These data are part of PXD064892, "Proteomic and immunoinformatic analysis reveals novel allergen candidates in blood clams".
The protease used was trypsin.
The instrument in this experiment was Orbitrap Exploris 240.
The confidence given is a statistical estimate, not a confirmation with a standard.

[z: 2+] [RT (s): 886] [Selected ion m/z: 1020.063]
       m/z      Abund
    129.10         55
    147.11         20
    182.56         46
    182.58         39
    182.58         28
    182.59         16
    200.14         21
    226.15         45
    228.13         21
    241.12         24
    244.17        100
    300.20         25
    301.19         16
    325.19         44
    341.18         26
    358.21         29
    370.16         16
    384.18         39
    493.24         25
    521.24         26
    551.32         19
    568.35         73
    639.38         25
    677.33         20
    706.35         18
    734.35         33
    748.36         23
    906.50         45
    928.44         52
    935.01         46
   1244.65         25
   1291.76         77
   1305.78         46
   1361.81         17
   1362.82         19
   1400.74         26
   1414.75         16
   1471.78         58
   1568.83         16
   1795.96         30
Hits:
* [Carbamidomethyl]-IAPEEHPILLTEAPLNPK (0.35)
* something else (0.65)
Precursor neutral mass: 2038.111 Da
Marked peaks: {"129.10": "y1-H2O+", "147.11": "y1+", "200.14": "int. LN-CO", "226.15": "y2-H2O+", "228.13": "int. LN", "244.17": "y2+", "325.19": "int. PLN", "341.18": "y3-NH3+", "358.21": "y3+", "551.32": "y5-NH3+", "568.35": "y5+", "639.38": "y6+", "706.35": "a6+", "734.35": "b6+", "935.01": "y17++", "1305.78": "y12+", "1400.74": "b12+", "1471.78": "b13+", "1568.83": "b14+", "1795.96": "b16+"}